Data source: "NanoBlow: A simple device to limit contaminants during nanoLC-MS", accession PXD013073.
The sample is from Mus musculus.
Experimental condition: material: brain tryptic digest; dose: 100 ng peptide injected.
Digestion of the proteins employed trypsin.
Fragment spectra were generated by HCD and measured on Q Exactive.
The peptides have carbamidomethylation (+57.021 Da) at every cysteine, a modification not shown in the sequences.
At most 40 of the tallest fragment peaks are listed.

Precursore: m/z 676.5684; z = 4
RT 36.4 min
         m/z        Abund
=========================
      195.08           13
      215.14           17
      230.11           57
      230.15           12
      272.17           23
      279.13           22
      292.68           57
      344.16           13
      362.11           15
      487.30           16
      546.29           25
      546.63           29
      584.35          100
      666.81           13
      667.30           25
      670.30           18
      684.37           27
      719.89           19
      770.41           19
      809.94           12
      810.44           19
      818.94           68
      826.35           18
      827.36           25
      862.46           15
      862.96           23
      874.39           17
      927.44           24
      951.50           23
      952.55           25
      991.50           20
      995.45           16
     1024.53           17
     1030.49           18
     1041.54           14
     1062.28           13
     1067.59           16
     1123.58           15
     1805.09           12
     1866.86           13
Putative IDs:
1) TQNSCMEESPTAGDKDGPTLPSKPR	almost certain
Calculated monoisotopic mass: 2702.2276 Da | Precursor mass error: +6.2 ppm | Bond coverage: 13 of 24 | From protein: Isoform 2 of Sodium/potassium/calcium exchanger 2 (Slc24a2, Q8BUN9-2) | Position in protein: 366-390 | Measured neutral mass: 2702.244 Da | Order taken from the database: T1-Q2, S4-M6, G13-K15, G17-L20, S22-K23, P24-R25
What each peak is: 215.14 is internal TL, 230.11 is b2, 272.17 is y2, 292.68 is y5++, 344.16 is b3, 362.11 is internal NSC, 487.30 is y4, 546.29 is y16+++, 546.63 is y16+++ iso1, 584.35 is y5, 684.37 is y13++, 719.89 is y14++, 770.41 is y15++, 818.94 is y16++, 862.46 is y17++, 862.96 is y17++ iso1, 952.55 is y9, 991.50 is y19++, 1067.59 is y10